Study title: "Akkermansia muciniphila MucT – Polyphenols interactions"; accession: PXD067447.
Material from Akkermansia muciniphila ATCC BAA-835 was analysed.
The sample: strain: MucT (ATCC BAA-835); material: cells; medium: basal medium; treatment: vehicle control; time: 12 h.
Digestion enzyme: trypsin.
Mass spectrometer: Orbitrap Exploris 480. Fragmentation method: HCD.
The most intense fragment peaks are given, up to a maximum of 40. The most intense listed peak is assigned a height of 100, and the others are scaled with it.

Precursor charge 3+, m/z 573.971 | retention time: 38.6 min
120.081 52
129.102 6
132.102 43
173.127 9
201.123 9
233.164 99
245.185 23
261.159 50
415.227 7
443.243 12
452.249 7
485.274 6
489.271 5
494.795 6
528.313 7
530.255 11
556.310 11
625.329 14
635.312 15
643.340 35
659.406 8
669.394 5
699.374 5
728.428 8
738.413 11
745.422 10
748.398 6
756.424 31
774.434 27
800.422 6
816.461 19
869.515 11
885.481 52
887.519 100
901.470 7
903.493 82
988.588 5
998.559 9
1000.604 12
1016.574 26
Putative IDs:
* HTLPEGLATTLEYFK (strong, 90%)
Calculated mass: 1718.8879 Da
Cleavages seen: 5 of 14
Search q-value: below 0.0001
Protein's organism: Akkermansia muciniphila
Observed mass: 1718.891 Da
Residues whose order the peaks leave open: H1-G6, L11-K15
Labelled peaks: y5 699.374 | y6 800.422 | y7 901.470 | b6 635.312 | b7 748.398 | y1-18 129.102 | immonium F 120.081
Further peaks fit a co-eluting peptide: FLLDKGAASLL (2+), giving y1 132.102 | y2 245.185 | b2 261.159 | b4 489.271 | y8 774.434 | b8 816.461 | y9 887.519 | b9 903.493 | y10 1000.604